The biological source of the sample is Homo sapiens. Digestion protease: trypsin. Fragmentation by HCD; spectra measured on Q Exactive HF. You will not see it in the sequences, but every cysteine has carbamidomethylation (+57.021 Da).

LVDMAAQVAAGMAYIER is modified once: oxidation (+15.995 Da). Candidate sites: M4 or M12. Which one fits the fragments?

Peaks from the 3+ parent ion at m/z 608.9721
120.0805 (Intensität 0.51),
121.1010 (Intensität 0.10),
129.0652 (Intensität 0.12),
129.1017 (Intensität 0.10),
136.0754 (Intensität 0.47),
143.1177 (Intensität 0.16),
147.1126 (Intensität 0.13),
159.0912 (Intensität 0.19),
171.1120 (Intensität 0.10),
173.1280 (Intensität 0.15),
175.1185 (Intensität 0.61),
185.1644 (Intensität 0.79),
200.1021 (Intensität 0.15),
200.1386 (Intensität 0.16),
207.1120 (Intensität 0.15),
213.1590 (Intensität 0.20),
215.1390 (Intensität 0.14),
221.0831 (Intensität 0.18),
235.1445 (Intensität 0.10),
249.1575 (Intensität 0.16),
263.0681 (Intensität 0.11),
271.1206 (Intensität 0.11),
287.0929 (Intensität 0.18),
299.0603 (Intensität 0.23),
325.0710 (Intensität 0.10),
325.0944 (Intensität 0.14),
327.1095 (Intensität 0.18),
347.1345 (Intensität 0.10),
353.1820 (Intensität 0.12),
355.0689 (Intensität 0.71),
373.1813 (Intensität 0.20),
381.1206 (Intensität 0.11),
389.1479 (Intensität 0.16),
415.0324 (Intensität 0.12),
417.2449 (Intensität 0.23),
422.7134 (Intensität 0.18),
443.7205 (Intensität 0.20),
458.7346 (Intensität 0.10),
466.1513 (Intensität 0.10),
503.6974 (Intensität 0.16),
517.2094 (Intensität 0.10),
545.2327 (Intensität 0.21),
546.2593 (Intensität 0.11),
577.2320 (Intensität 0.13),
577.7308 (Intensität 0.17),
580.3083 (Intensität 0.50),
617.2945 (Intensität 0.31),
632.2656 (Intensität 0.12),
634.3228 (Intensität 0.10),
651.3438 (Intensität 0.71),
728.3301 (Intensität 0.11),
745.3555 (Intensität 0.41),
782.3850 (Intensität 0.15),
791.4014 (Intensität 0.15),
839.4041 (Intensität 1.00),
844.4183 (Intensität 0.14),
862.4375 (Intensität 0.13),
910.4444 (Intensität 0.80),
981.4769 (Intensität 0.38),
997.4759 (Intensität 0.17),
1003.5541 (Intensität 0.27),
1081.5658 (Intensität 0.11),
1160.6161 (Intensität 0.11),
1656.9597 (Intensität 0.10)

The modification is assigned to M4: LVDM[Oxidation]AAQVAAGMAYIER. ion(s): b7+ at 745.3555, y7+ at 839.4041 and y8+ at 910.4444 | fits: M4 | does not fit: M12.

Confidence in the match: 99%
Ion assignments: 129.0652 int. AG | 136.0754 Imm-Y | 143.1177 int. VA-CO | 171.1120 int. VA | 175.1185 y1+ | 185.1644 a2+ | 200.1021 int. AQ | 213.1590 b2+ | 263.0681 int. DM[Oxidation] | 417.2449 y3+ | 546.2593 b5+ | 580.3083 y4+ | 617.2945 b6+ | 634.3228 y5-NH3+ | 651.3438 y5+ | 728.3301 b7-NH3+ | 745.3555 b7+ | 782.3850 y6+ | 839.4041 y7+ | 844.4183 b8+ | 910.4444 y8+ | 981.4769 y9+